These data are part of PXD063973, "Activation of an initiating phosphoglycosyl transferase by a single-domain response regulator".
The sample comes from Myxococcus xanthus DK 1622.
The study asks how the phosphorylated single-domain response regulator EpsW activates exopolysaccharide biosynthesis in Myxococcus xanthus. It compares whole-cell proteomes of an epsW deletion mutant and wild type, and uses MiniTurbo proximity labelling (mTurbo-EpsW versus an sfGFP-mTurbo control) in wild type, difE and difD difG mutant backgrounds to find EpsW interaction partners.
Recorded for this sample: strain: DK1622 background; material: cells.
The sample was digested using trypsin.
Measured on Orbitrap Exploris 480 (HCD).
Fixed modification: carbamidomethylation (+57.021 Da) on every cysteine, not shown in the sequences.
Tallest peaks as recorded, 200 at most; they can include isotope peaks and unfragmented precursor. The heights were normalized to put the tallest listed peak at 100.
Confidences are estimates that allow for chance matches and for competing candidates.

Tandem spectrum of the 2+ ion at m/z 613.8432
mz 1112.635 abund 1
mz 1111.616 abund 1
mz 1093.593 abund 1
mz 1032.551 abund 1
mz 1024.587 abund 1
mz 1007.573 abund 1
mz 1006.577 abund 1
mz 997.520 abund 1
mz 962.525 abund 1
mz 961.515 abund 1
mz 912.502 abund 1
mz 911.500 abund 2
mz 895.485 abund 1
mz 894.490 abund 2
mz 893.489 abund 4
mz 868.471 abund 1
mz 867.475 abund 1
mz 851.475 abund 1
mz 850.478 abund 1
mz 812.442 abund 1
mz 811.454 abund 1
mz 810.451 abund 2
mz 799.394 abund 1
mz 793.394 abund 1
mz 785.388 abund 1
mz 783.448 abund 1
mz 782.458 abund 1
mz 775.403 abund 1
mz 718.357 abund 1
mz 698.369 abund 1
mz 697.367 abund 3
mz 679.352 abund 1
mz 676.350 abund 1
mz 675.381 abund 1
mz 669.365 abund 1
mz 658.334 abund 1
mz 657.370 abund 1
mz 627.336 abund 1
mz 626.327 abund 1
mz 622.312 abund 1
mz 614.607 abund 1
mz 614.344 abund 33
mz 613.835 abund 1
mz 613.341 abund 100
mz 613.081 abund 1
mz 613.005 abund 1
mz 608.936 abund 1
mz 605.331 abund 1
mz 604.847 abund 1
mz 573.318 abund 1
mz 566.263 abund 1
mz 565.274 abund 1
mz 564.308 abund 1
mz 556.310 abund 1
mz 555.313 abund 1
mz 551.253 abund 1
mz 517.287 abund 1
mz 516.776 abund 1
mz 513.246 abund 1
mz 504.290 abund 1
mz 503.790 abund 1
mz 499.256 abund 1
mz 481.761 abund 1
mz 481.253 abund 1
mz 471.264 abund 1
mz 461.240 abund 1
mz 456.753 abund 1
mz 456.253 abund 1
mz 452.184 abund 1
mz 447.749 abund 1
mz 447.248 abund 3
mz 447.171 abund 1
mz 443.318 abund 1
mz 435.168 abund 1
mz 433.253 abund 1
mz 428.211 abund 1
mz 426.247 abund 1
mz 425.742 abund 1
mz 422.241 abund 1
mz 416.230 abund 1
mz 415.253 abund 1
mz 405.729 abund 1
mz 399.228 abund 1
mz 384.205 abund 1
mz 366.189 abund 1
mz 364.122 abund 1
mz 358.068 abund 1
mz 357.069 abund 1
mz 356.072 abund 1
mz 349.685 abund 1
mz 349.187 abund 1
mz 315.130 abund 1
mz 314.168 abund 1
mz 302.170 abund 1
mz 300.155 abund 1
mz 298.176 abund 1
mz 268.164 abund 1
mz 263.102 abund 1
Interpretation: HVFELALTLSP (almost certain)
PTMs: none
Chemical formula: C58H91N13O16
Calculated mass: 1225.6707 Da
Precursor mass error: +1.0 ppm
Explained intensity: 17%
Backbone bonds with an ion: 8 of 10
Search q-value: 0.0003
Organism: Myxococcus xanthus
Cleavage: one end was not made by the enzyme
Fragment annotation: y3-H2O at 298.18; int. TLS at 302.17; b6^2 at 349.19; b6^2 iso1 at 349.69; b3-H2O at 366.19; b3 at 384.21; y4-H2O at 399.23; b7^2 at 405.73; int. LTLS at 415.25; b8-H2O^2 at 447.25; b8-H2O^2 iso1 at 447.75; b8^2 at 456.25; b8^2 iso1 at 456.75; int. FELA at 461.24; b9-H2O^2 at 503.79; b9-H2O^2 iso1 at 504.29; b4 at 513.25; b10^2 at 556.31; prec-NH3^2 at 605.33; b5 at 626.33; b5 iso1 at 627.34; b6-H2O at 679.35; b6 at 697.37; b6 iso1 at 698.37; a7 at 782.46; b7 at 810.45; b7 iso1 at 811.45; b8-H2O at 893.49; b8-H2O iso1 at 894.49; b8 at 911.50; b8 iso1 at 912.50; b9-H2O at 1006.58; b9-H2O iso1 at 1007.57; b9 at 1024.59; b10 at 1111.62